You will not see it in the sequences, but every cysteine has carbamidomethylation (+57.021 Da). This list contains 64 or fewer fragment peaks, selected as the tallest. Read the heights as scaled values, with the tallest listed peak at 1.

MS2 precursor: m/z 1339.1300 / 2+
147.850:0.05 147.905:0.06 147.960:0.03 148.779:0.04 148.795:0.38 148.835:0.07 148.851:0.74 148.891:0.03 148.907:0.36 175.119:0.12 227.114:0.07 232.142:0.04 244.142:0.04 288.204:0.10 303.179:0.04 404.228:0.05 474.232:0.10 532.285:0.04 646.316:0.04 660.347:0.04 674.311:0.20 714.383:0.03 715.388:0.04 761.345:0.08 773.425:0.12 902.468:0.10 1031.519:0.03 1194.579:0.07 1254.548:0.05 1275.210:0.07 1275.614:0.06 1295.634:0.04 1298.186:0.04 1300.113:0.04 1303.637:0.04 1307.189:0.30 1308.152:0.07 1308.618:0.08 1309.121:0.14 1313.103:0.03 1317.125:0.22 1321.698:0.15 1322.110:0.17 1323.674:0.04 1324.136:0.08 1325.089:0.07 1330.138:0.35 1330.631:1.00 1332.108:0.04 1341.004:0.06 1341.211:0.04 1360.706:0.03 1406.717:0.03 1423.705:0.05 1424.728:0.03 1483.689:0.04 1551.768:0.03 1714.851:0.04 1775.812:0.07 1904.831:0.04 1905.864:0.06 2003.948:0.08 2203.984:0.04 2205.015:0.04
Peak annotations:
175.119	y1
232.142	y2
303.179	y3
404.228	y4
532.285	y5
660.347	y6
773.425	y7
902.468	y8
1031.519	y9
1194.579	y10
1423.705	y12
1551.768	y13
1714.851	y14
2003.948	y16
1295.634	y21(2+)
244.142	b2
474.232	b4
674.311	b6
761.345	b7
1254.548	b10
1483.689	b12
1775.812	b14
1904.831	b15
1406.717	y12-17
227.114	b2-17
646.316	a6
1330.138	precursor-18(2+)
1330.631	precursor-17(2+)
Top hit: SRTEAESW[+15.9949]YQTKYEELQQTAGR [probable]
Modifications: oxidation on W8; Monoisotopic mass: 2676.2416 Da; Bonds covered: 18 of 21; Protein match: Keratin, type II cytoskeletal 5 (KRT5, P13647); Organism: Homo sapiens; Precursor neutral mass: 2676.245 Da

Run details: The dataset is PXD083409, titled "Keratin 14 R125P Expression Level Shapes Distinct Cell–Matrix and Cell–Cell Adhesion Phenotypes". This one is from Homo sapiens. For digestion, trypsin was used. What were the spectra measured on? Q Exactive HF.